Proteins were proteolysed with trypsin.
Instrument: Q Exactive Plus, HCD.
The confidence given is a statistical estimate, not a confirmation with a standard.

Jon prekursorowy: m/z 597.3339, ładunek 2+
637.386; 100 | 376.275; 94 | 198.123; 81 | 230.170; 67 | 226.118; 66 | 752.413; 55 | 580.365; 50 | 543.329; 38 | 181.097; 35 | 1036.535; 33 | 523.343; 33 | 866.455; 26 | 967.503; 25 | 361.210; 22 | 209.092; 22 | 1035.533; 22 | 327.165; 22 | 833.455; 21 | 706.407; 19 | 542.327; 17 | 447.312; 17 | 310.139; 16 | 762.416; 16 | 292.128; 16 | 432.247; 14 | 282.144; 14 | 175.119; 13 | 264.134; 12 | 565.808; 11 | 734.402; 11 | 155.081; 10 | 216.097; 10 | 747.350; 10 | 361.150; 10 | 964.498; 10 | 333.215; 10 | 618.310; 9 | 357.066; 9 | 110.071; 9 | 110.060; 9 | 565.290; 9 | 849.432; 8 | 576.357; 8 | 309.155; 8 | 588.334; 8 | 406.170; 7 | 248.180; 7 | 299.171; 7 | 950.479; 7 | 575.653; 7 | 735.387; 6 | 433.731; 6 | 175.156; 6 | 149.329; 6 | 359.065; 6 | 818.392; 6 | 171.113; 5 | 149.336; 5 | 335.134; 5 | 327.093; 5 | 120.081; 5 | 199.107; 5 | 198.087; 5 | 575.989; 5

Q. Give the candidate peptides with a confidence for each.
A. [TMT6plex]-MAGEEAK[TMT6plex]
Certainty: 95%

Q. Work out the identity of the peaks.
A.
  376.28 y1
  447.31 y2
  576.36 y3
  762.42 y5
  833.46 y6
  361.21 b1
  432.25 b2
  618.31 b4
  747.35 b5
  818.39 b6
  333.22 a1
  230.17 intact tag